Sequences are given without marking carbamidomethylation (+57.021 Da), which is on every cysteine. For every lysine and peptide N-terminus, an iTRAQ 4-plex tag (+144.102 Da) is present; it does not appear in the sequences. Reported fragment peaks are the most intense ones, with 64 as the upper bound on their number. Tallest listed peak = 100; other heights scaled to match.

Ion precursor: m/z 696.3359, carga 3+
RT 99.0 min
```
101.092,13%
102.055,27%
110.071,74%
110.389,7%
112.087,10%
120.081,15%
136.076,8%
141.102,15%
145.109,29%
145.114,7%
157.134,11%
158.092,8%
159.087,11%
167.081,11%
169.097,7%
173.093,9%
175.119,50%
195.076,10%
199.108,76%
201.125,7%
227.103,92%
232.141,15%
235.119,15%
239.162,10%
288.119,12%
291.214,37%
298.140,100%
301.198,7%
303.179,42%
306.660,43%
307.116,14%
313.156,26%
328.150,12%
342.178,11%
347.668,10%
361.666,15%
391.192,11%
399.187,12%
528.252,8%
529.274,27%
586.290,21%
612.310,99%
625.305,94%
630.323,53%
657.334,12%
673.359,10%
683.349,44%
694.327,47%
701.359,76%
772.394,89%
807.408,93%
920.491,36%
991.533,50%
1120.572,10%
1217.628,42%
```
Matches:
1. SAPETAAPEALLS[+79.9663]PHSER (prob. 99%)
PTMs: phosphorylation on S13
Mass error: +0.2 ppm
Intensity explained: 83%
Protein: Histone-lysine N-methyltransferase 2C (Kmt2c, Q8BRH4)
Residues whose order the peaks leave open: P3-E4, P8-S13, S16-E17
Fragment assignments: {"Imm-E": 102.055, "Imm-H": 110.071, "Imm-R-17": 112.087, "internal AP-28": 141.102, "tag ion": 145.109, "y1-17": 158.092, "internal AP": 169.097, "internal TA": 173.093, "y1": 175.119, "internal PE-28": 199.108, "internal PE": 227.103, "b1": 232.141, "internal PH": 235.119, "internal APE": 298.140, "b2": 303.179, "y5^2": 313.156, "internal PET": 328.150, "y6-98^2": 347.668, "y3": 391.192, "internal APET": 399.187, "y4": 528.252, "b4": 529.274, "b5-18": 612.310, "y5": 625.305, "b5": 630.323, "a6": 673.359, "b6-18": 683.349, "y6-98": 694.327, "b6": 701.359, "b7": 772.394, "y7-98": 807.408, "y8-98": 920.491, "y9-98": 991.533, "y10-98": 1120.572, "y11-98": 1217.628}

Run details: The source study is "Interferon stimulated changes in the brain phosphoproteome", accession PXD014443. The material is from Mus musculus. Experimental condition: material: primary astrocytes; extract: singly phosphorylated peptides; fraction: 2. Protease for the digest: trypsin. Spectra were acquired on Q Exactive.